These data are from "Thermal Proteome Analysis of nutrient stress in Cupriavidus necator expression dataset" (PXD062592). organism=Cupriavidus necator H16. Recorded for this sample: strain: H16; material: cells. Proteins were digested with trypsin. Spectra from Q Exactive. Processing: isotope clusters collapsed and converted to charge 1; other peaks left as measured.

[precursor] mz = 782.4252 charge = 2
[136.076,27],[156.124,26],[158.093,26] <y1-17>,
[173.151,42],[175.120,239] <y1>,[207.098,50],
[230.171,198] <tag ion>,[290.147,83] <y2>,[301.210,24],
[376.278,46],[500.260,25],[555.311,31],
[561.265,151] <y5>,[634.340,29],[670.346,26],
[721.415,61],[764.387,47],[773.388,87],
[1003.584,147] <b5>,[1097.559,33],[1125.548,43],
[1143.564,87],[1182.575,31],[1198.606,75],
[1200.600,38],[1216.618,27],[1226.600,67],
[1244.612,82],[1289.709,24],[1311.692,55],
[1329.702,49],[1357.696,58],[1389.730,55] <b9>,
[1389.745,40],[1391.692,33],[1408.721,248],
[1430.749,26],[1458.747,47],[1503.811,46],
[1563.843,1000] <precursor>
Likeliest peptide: (tmt)-TK(tmt)AEDAAEDR
Confidence: good
PTMs: a TMT 6/10/11-plex tag on the N-terminus and a TMT 6/10/11-plex tag on K2
Elemental formula: C59[13C]8H112N16[15N]2O24
Monoisotopic mass: 1562.8306 Da
Mass error: +3.4 ppm